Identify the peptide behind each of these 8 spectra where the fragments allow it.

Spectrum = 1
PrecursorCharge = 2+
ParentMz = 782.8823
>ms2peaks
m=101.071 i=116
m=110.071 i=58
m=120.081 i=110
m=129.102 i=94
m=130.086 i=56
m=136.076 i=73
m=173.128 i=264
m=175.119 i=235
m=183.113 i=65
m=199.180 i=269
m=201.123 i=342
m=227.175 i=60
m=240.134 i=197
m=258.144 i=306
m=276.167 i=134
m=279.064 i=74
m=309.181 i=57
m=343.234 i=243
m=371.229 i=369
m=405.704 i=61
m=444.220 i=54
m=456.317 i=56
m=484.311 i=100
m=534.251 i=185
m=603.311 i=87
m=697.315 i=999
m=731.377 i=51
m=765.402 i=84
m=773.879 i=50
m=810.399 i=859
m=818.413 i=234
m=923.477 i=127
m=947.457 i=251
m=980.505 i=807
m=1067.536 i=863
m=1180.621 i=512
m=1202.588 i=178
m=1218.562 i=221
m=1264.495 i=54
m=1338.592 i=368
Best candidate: LIDM(diox)LESNNTNLR
Estimated probability: 0.40
Close rivals: anything else 0.60
What each peak is:
1338.592,y11
199.180,a2
947.457,y8
175.119,y1
818.413,y7
227.175,b2
731.377,y6
773.879,prec-H2O 2+

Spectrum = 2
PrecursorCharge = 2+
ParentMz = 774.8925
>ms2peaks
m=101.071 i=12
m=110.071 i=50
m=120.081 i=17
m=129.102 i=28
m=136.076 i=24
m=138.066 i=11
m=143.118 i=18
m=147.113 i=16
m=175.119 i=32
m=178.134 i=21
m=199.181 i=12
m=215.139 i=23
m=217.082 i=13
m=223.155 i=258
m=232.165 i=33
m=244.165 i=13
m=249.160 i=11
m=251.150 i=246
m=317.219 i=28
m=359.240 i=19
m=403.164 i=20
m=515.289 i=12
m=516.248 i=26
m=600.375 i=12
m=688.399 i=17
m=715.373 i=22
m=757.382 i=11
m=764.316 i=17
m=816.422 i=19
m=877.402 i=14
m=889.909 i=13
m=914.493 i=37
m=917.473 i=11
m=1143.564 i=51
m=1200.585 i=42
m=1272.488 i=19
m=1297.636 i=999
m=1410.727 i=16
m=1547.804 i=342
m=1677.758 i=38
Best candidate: HIPGPENDLTDAIR as its M+1 isotope
Estimated probability: 0.99
Close rivals: none in contention
Monoisotopic mass: 1546.7740 Da | Matched intensity: 68% | Backbone bonds with an ion: 8 of 13 | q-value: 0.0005
What each peak is:
1297.636,y12
223.155,a2
251.150,b2
1143.564,y10
110.071,immonium H
1200.585,y11
175.119,y1
215.139,internal LT
359.240,y3
688.399,y6
1410.727,y13
217.082,internal TD
917.473,y8

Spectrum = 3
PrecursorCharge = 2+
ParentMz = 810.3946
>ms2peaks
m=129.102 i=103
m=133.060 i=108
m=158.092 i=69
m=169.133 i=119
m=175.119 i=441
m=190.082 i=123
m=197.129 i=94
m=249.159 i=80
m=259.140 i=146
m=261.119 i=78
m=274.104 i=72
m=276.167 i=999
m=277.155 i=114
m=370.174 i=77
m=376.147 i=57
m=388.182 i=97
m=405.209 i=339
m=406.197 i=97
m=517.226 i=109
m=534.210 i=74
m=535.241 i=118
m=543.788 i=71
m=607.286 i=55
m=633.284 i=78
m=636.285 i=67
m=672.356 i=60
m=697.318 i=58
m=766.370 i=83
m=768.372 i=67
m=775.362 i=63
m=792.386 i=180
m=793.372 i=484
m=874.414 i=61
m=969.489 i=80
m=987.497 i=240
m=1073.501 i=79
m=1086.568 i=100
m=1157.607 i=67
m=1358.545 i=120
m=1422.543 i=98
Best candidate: DVTKIEDSVVASDAGN
Estimated probability: 0.90
Close rivals: none in contention
Monoisotopic mass: 1618.7686 Da | Precursor error: +3.7 ppm | Matched intensity: 19% | Backbone bonds with an ion: 7 of 15 | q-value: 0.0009 | Cleavage: one end was not made by the enzyme
What each peak is:
987.497,b9
190.082,y2
133.060,y1
1086.568,b10
969.489,b9-H2O
633.284,y7
261.119,y3
534.210,y6
543.788,b10 2+
1157.607,b11
376.147,y4

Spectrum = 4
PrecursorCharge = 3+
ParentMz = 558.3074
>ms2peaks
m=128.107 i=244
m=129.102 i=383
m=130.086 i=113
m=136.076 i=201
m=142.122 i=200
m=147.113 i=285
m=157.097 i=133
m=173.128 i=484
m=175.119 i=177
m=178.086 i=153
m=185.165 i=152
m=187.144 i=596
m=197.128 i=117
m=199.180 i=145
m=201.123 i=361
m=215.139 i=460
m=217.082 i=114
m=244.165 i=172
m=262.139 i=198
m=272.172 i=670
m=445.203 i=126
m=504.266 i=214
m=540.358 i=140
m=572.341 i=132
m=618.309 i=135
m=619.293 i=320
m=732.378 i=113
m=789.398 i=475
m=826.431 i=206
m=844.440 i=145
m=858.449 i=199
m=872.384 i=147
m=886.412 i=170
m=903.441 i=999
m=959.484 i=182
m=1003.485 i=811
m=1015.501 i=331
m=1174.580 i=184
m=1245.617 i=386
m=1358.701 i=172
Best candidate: SLLLAGGTTGNASERPK as its M+1 isotope
Estimated probability: 0.99
Close rivals: none in contention
Monoisotopic mass: 1670.8951 Da | Matched intensity: 27% | Backbone bonds with an ion: 8 of 16 | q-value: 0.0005
What each peak is:
173.128,a2
1245.617,y13
129.102,y1-H2O
201.123,b2
147.113,y1
858.449,y8
1174.580,y12
959.484,y9
1358.701,y14
244.165,y2
130.086,y1-NH3

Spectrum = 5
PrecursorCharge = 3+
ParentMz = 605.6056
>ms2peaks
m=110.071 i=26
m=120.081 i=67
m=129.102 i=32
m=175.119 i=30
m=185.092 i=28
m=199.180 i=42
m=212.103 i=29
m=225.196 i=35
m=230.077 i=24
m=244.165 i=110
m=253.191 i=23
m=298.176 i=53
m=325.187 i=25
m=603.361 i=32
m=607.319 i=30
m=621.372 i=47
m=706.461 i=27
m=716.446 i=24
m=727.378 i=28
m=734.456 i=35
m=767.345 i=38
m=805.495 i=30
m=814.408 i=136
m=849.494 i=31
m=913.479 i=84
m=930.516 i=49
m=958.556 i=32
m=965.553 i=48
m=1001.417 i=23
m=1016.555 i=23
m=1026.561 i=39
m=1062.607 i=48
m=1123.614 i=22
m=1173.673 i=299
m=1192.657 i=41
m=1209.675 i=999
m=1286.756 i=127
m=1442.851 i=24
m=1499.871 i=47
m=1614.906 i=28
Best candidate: DNPNLLFSM(ox)C(cam)GFEVR
Estimated probability: 0.50
Close rivals: anything else 0.50
What each peak is:
814.408,b7
120.081,immonium F
767.345,y6
175.119,y1
607.319,y5
230.077,b2
1001.417,y8

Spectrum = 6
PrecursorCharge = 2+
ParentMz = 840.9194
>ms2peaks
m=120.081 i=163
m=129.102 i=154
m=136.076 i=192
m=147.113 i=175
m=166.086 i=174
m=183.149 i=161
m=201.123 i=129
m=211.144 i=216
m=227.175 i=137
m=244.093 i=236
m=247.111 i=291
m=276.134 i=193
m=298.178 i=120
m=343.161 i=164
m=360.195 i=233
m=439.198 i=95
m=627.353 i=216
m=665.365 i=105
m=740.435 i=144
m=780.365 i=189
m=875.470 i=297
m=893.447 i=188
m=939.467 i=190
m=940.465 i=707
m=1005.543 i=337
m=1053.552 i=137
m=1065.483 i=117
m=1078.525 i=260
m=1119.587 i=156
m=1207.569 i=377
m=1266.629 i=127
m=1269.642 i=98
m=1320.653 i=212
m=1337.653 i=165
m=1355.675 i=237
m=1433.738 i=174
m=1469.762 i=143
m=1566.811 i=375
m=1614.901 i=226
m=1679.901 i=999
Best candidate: VM(ox)LLENAINAEYQR as its M+1 isotope
Estimated probability: 0.80
Close rivals: anything else 0.20
What each peak is:
1207.569,y10
247.111,b2
1078.525,y9
360.195,b3
1320.653,y11
136.076,immonium Y
780.365,y6
893.447,y7
1433.738,y12

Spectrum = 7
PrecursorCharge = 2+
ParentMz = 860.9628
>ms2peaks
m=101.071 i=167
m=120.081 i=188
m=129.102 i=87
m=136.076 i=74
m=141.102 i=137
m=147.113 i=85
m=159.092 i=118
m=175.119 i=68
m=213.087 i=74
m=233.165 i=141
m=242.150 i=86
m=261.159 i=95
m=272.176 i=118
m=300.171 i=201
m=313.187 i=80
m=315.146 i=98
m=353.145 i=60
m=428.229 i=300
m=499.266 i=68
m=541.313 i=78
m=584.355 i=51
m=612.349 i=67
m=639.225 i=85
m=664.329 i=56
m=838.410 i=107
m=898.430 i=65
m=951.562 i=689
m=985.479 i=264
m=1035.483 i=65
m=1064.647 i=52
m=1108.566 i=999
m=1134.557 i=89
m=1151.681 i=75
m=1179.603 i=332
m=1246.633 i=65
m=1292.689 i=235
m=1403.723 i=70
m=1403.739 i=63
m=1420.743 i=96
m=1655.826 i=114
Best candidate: LWQLAPLYATEWTK as its M+1 isotope
Estimated probability: 0.99
Close rivals: none in contention
Monoisotopic mass: 1718.9032 Da | Matched intensity: 59% | Backbone bonds with an ion: 7 of 13 | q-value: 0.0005
What each peak is:
1108.566,y9
1179.603,y10
428.229,b3
1292.689,y11
300.171,b2
101.071,immonium Q
159.092,immonium W
272.176,a2
315.146,internal WQ
1420.743,y12
129.102,y1-H2O
242.150,internal QL
147.113,y1
313.187,internal QLA
541.313,b4
136.076,immonium Y
1403.723,y12-NH3
499.266,internal WQLA
612.349,b5
898.430,y7
664.329,y5
584.355,a5

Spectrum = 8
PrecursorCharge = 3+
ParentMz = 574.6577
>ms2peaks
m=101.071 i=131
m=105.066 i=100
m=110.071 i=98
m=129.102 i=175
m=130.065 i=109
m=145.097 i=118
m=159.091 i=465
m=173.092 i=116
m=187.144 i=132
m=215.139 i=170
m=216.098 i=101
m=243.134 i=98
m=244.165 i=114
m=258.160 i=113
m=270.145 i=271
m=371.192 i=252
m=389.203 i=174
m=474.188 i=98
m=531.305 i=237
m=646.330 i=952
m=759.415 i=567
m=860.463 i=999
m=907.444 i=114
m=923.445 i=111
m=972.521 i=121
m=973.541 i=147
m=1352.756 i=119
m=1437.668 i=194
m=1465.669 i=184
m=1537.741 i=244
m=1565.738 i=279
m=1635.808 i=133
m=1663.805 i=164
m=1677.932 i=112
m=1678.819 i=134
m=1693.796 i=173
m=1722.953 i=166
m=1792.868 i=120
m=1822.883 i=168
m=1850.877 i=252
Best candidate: unidentified

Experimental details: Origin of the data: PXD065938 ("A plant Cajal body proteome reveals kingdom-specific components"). Species of origin: Nicotiana benthamiana. Peptides were generated by digestion with trypsin. The software merged each recognised isotope cluster into one peak at charge 1.